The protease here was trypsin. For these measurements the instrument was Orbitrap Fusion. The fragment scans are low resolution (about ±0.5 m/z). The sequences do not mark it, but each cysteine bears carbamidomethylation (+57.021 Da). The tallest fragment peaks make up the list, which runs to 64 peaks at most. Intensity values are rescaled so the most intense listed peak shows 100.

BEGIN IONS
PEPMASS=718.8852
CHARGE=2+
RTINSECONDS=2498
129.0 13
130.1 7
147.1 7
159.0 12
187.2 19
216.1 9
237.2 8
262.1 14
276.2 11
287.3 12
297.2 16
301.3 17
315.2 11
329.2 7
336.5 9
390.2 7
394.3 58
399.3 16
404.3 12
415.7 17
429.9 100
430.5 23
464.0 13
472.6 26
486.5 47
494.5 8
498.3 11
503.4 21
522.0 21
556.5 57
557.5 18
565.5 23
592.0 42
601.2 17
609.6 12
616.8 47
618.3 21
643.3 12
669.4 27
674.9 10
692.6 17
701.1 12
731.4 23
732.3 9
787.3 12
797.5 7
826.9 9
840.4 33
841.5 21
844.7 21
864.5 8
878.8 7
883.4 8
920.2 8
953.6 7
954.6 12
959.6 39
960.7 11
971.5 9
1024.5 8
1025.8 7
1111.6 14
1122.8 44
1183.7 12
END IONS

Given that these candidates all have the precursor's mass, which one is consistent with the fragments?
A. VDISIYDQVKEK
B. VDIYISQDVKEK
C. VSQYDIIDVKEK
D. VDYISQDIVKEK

Candidate C, VSQYDIIDVKEK. b and y ions that find a matching peak: 6 for A, 6 for B, 12 for C and 8 for D.

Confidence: 99%
Interpreted peaks:
147.1,y1
187.2,b2
276.2,y2
287.3,a3
297.2,b3-H2O
315.2,b3
404.3,y3
503.4,y4
618.3,y5
669.4,y11^2+
731.4,y6
732.3,y6 isotope
844.7,y7
959.6,y8
960.7,y8 isotope
1122.8,y9